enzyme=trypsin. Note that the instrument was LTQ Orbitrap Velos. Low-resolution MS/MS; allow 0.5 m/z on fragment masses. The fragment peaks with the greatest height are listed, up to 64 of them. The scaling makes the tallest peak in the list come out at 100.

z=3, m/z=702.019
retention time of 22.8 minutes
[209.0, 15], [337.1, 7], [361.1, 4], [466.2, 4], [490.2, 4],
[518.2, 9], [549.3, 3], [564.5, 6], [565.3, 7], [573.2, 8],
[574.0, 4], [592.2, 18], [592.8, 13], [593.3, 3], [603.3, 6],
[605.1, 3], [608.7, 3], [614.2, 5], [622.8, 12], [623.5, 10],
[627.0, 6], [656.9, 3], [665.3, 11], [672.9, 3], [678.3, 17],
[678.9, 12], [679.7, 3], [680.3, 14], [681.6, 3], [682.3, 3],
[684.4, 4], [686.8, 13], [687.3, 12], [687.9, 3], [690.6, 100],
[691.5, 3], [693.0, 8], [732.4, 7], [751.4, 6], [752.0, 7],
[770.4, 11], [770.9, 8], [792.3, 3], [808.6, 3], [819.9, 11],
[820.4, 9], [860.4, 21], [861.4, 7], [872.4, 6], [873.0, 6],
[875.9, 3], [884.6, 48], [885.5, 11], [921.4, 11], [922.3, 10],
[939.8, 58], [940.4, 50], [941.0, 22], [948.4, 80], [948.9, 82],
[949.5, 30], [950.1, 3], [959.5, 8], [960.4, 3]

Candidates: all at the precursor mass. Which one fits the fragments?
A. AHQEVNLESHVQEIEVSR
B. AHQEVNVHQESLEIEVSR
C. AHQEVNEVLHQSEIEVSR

A
Matches among the b and y ions: 25 for A, 17 for B and 18 for C.

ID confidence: 0.99
Matched peaks: y16^2+ = 948.9; y15^2+ = 884.6; y7 = 860.4; y10^2+ = 592.2; b2 = 209.0; b12^2+ = 686.8; b11^2+ = 622.8; y14^2+ = 819.9; b8 = 921.4; y13^2+ = 770.4; y8 = 959.5; b10^2+ = 573.2; y7 isotope = 861.4; b3 = 337.1; b5 = 565.3; y6 = 732.4; y5 = 603.3; b13^2+ = 751.4; b15^2+ = 872.4; b4 = 466.2; y4 = 490.2; y3 = 361.1; y8 isotope = 960.4; y11^2+ = 656.9; b7 = 792.3